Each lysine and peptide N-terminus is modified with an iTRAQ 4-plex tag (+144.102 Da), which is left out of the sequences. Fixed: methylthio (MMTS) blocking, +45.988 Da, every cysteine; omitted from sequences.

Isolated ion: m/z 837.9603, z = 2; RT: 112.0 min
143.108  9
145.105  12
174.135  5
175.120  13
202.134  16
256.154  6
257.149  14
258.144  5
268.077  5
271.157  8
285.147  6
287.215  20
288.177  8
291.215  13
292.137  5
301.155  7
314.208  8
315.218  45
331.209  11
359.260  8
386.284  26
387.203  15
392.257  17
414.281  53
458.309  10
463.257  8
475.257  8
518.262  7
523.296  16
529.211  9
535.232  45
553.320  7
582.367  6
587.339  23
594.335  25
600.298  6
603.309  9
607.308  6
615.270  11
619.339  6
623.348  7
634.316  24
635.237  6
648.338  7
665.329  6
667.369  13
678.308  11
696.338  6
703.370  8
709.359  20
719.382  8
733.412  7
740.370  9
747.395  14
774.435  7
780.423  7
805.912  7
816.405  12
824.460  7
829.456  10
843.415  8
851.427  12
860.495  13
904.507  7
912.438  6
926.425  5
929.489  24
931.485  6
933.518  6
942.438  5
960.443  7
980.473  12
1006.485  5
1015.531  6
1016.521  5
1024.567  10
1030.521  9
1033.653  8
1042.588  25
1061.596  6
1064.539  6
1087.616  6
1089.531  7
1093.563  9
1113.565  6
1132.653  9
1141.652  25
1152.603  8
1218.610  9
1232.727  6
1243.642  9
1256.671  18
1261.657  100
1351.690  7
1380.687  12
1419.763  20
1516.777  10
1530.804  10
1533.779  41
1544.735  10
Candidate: GLVPAIEAADAMTK
Estimated probability: 0.99
Other possibilities: nothing close
Modifications: only the fixed ones
Molecular formula: C68[13C]6H127N17[15N]2O22S
Theoretical neutral mass: 1673.9266 Da
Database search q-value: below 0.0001
Stretches of unproven order: P4-A5
Identified fragments: y11+ at 1261.66, b3+ at 414.28, b2+ at 315.22, a3+ at 386.28, y4+ at 594.34, y5+ at 709.36, a2+ at 287.22, y2+ at 392.26, y3+ at 523.30, b1+ at 202.13, y1+ at 291.22, y7+ at 851.43, y8+ at 980.47, parent-NH3++ at 829.46, y11-H2O+ at 1243.64, y9+ at 1093.56, b5+ at 582.37, a1+ at 174.14

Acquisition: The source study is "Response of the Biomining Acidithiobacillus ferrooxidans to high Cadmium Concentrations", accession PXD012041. The sample derives from Acidithiobacillus ferrooxidans ATCC 53993. Conditions of this sample: strain: ATCC 53993; material: cells; itraq mix: control (114), adapted to 100 mM CdSO4 (115), 60 min shock in 75 mM CdSO4 (116). Digestion protease: trypsin. The mass spectrometer used for acquisition was TripleTOF 5600.